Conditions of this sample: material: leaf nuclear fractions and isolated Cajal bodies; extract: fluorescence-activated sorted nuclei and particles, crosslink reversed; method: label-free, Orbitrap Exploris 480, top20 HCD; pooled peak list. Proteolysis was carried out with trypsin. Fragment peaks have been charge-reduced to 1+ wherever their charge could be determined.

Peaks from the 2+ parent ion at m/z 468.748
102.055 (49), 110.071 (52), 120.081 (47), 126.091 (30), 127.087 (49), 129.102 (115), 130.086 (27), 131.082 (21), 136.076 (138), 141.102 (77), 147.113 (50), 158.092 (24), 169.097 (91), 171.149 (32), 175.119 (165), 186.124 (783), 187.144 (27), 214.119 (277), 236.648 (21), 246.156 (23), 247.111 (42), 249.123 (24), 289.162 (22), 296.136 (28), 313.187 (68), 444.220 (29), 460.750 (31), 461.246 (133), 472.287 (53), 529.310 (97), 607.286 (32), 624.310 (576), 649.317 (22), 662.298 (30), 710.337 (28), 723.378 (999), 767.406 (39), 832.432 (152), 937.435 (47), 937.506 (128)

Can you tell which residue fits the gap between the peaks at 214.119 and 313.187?
The separation is 99.068, consistent with valine (V) at residue mass 99.068.

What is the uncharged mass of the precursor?
It is 935.481 Da, since (m/z − 1.00728) × 2 gives that value.

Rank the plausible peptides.
NVVYNTAR
Conf.: 99%

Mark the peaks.
y6 (723.378); a2 (186.124); y5 (624.310); b2 (214.119); y1 (175.119); Y immonium (136.076); y4 (461.246); b3 (313.187); y5-NH3 (607.286); y4-NH3 (444.220); y1-NH3 (158.092); y2 (246.156)